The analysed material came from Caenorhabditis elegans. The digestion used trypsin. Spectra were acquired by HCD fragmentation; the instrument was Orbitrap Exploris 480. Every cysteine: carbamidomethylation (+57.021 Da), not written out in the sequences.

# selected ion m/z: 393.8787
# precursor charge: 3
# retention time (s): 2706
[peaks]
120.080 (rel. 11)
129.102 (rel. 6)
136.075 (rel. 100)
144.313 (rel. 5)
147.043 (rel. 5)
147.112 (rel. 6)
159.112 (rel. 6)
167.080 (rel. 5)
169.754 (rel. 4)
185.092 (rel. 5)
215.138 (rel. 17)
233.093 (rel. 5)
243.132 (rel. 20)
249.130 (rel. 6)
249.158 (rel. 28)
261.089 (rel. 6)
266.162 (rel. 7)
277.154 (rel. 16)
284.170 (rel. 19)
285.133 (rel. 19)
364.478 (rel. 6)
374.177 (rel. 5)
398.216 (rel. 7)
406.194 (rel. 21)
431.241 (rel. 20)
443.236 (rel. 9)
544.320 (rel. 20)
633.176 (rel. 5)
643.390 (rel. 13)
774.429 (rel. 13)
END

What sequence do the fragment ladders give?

The neutral mass of the precursor (m/z 393.8787, 3+) is 1178.614 Da.

y series, read from the C-terminus, beginning at water plus a proton (19.018):
y1 147.112: +128.094 = K
y2 284.170: +137.058 = H
y3 431.241: +147.071 = F
y4 544.320: +113.079 = L/I
y5 643.390: +99.070 = V
y6 774.429: +131.039 = M
Step from the last y ion to MH+: 405.19 = a gap, left open

Start at 1.007 (a proton) and follow the b series from the N-terminus:
b2 277.154: +276.147 = perhaps L/I + Y (order unknown)
b3 406.194: +129.040 = E

That gives [gap 276.147]EMVLFHK; these steps do not settle the rest. Leu and Ile weigh the same, so both are written L.

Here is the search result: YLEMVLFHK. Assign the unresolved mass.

The gap of 276.147 is YL, calculated 276.147.
Whole peptide: calculated 1178.616 Da, measured 1178.614.

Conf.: confident
Annotated peaks:
Imm-F	120.080
y1-H2O	129.102
Imm-Y	136.075
y1	147.112
LE-CO internal	215.138
EM-CO internal	233.093
LE internal	243.132
a2	249.158
EM internal	261.089
b2	277.154
y2	284.170
FH internal	285.133
LFH internal	398.216
b3	406.194
y3	431.241
y7-H2O²⁺	443.236
y4	544.320
y5	643.390
y6	774.429